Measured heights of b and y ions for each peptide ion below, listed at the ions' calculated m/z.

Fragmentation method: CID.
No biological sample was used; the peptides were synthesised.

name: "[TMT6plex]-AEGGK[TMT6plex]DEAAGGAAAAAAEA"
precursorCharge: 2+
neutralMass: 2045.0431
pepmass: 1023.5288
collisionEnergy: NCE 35
masses: [430.250, 544.293, 644.351, 645.320, 672.862, 701.372, 736.891, 772.409, 780.397, 807.928, 808.908, 830.400, 843.447, 878.965, 901.551, 914.484, 979.005, 1016.578, 1145.620, 1216.657, 1287.694, 1344.716, 1401.737, 1472.775, 1543.812, 1614.849, 1616.808, 1685.886]
heights: [5, 1, 5, 2, 6, 14, 35, 42, 3, 57, 31, 2, 64, 100, 4, 68, 88, 1, 6, 7, 9, 3, 2, 5, 4, 3, 3, 1]
ion: ["b(2)", "b(4)", "b(9)++", "y(8)", "b(10)++", "b(11)++", "b(12)++", "b(13)++", "y(16)++", "b(14)++", "y(17)++", "y(11)", "b(15)++", "b(16)++", "b(5)", "b(17)++", "b(18)++", "b(6)", "b(7)", "b(8)", "b(9)", "b(10)", "b(11)", "b(12)", "b(13)", "b(14)", "y(17)", "b(15)"]

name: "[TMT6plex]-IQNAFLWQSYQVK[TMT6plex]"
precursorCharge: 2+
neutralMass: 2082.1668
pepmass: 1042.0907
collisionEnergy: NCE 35
masses: [343.254, 376.276, 471.313, 475.344, 584.322, 585.356, 603.403, 656.393, 766.466, 803.461, 806.938, 853.498, 916.545, 981.557, 1102.625, 1167.636, 1230.683, 1280.720, 1317.715, 1427.788, 1480.779, 1498.826, 1608.837, 1612.869, 1707.906, 1740.927]
heights: [13, 33, 19, 22, 2, 34, 19, 49, 23, 84, 2, 57, 100, 47, 41, 81, 38, 48, 14, 36, 8, 18, 21, 15, 22, 17]
ion: ["b(1)", "y(1)", "b(2)", "y(2)", "y(7)++", "b(3)", "y(3)", "b(4)", "y(4)", "b(5)", "y(11)++", "y(5)", "b(6)", "y(6)", "b(7)", "y(7)", "b(8)", "y(8)", "b(9)", "y(9)", "b(10)", "y(10)", "b(11)", "y(11)", "b(12)", "y(12)"]

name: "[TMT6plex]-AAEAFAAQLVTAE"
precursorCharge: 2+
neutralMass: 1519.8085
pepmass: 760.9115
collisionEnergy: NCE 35
masses: [320.145, 532.298, 660.356, 719.393, 731.393, 790.430, 861.467, 989.525, 1020.536, 1102.609, 1201.678]
heights: [29, 14, 29, 29, 29, 29, 29, 43, 14, 29, 100]
ion: ["y(3)", "y(5)", "y(6)", "b(5)", "y(7)", "b(6)", "b(7)", "b(8)", "y(10)", "b(9)", "b(10)"]

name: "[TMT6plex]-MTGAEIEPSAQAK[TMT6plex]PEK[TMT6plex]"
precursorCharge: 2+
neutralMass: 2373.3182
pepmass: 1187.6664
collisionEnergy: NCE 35
masses: [361.211, 376.276, 462.258, 519.280, 590.317, 602.371, 707.427, 719.360, 771.948, 828.490, 832.444, 886.984, 893.012, 928.530, 935.511, 957.041, 959.629, 961.486, 1000.032, 1007.565, 1030.666, 1058.539, 1145.571, 1158.725, 1216.608, 1229.762, 1316.794, 1344.667, 1413.847, 1415.704, 1542.889, 1655.973, 1772.962, 1785.016, 1856.053, 1913.074, 1999.057]
heights: [3, 8, 5, 7, 11, 52, 18, 48, 7, 3, 36, 26, 3, 2, 2, 3, 22, 100, 10, 11, 15, 2, 6, 7, 3, 7, 4, 10, 95, 15, 19, 11, 28, 5, 1, 3, 5]
ion: ["b(1)", "y(1)", "b(2)", "b(3)", "b(4)", "y(3)", "y(9)++", "b(5)", "y(10)++", "y(11)++", "b(6)", "b(13)++", "y(12)++", "y(13)++", "b(14)++", "y(14)++", "y(4)", "b(7)", "b(15)++", "y(15)++", "y(5)", "b(8)", "b(9)", "y(6)", "b(10)", "y(7)", "y(8)", "b(11)", "y(9)", "b(12)", "y(10)", "y(11)", "b(13)", "y(12)", "y(13)", "y(14)", "b(15)"]